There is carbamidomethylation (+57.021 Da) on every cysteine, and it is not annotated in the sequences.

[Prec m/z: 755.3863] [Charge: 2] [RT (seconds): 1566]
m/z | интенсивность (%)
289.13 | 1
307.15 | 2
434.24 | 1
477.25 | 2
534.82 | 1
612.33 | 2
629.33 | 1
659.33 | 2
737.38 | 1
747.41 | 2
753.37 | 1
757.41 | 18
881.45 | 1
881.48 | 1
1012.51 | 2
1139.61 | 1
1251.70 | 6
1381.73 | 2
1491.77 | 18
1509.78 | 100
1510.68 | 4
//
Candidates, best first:
  EELKEKFEGLCK, 90%
Modifications: only the fixed ones
Formula: C66H108N16O22S
Calculated monoisotopic mass: 1508.7545 Da
Matched intensity: 78%
Bonds covered: 5 of 11
Precursor neutral mass: 1508.758 Da
Assigned peaks: 289.13 (y2-H2O), 307.15 (y2), 477.25 (y4), 629.33 (b5), 753.37 (y6), 757.41 (b6), 881.45 (y7), 1251.70 (y10), 1509.78 (p)

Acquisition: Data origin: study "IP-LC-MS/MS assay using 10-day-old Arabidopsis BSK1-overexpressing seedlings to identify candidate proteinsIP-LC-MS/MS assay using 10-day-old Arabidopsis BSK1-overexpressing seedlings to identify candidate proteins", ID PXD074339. Organism(s): Arabidopsis thaliana. Recorded for this sample: material: seedlings; time: 10 days; extract: anti-GFP immunoprecipitation. Enzyme used for proteolysis: trypsin. Setup: timsTOF Pro, CID.